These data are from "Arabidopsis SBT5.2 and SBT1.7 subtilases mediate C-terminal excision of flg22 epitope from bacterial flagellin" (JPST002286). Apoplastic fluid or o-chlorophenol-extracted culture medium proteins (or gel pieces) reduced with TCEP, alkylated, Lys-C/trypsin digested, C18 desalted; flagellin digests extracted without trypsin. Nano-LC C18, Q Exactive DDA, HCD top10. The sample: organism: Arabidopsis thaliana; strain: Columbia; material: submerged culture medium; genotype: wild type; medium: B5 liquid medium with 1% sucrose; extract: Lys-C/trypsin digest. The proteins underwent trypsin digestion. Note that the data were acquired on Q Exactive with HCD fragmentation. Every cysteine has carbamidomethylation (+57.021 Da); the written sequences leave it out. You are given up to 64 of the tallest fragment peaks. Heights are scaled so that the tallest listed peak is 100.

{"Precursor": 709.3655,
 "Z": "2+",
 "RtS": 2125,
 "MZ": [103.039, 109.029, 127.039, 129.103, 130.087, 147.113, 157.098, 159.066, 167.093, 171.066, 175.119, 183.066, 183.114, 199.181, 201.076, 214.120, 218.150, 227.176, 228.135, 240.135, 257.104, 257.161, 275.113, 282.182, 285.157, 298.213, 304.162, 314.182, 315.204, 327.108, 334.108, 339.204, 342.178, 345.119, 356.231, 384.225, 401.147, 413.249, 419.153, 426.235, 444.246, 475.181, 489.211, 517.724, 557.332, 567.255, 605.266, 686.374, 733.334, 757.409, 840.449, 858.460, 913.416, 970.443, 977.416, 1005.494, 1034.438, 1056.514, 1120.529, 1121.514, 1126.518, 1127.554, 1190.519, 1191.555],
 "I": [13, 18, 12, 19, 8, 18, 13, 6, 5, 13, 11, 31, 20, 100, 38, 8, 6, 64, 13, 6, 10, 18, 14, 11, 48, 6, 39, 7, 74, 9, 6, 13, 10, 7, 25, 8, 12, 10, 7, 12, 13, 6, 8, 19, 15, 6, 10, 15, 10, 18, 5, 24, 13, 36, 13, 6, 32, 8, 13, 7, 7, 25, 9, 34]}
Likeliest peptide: LLADM[+15.9949]TAELEPAK (prob. 0.99)
Modifications: oxidation on M5
Share of listed intensity explained: 43%
From protein: DUF2059 domain-containing protein (PSPTO_1732, Q885U9)
Residues: 153-165
Assigned peaks: [(129.103, "y1-H2O"), (130.087, "y1-NH3"), (147.113, "y1"), (199.181, "a2"), (218.150, "y2"), (227.176, "b2"), (298.213, "b3"), (315.204, "y3"), (334.108, "internal ADM[+15.9949]"), (426.235, "y4-H2O"), (444.246, "y4"), (557.332, "y5"), (686.374, "y6"), (757.409, "y7"), (840.449, "y8-H2O"), (858.460, "y8"), (1005.494, "y9"), (1120.529, "y10"), (1127.554, "y11-CH4SO"), (1191.555, "y11")]
Looks chimeric with: GAVGVGPM[+15.9949]QWDER (2+, m/z 709.33): y1 175.119, b3 228.135, b4 285.157, y2 304.162, b5 384.225, y4 605.266, y5 733.334, y7 977.416, y8 1034.438